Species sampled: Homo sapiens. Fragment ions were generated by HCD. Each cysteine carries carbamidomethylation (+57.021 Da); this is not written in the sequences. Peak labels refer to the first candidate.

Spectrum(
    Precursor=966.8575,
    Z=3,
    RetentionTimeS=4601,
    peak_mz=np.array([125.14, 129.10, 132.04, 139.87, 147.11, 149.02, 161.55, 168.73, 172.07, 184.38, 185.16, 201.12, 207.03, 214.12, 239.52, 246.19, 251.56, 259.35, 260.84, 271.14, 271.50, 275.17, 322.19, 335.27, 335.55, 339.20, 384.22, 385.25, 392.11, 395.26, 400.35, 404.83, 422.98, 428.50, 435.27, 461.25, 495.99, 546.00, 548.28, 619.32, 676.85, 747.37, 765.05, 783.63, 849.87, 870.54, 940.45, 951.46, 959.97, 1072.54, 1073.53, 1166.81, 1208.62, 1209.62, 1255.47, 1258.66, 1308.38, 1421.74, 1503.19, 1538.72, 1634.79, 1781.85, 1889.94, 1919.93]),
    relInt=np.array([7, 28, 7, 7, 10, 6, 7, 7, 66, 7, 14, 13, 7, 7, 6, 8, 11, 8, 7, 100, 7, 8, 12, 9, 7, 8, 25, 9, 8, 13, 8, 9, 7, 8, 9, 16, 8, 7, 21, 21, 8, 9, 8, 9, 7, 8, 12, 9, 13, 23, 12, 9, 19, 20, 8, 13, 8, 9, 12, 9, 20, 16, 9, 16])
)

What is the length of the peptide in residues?
Peptide length = 26 residues.

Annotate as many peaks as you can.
{"147.11": "y1 +K", "275.17": "y2 +Q", "461.25": "y3 +W", "548.28": "y4 +S", "619.32": "y5 +A", "747.37": "y6 +Q", "1072.54": "y9 +PEV", "959.97": "y16++", "1208.62": "y21++", "172.07": "b2 +GN", "271.14": "b3 +V", "384.22": "b4 +L", "129.10": "y1-H2O", "951.46": "y16-NH3++", "201.12": "int. VT", "214.12": "int. NV", "322.19": "int. AIH", "385.25": "int. TVLA", "435.27": "int. LAIH"}

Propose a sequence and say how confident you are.
GNVLVTVLAIHFGKEFTPEVQASWQK
Match confidence: 99%

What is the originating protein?
Hemoglobin subunit gamma-2 (HBG2, P69892), residues 108 to 133; it is shared, with other genes numbering 1.

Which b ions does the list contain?
b2, b3 and b4.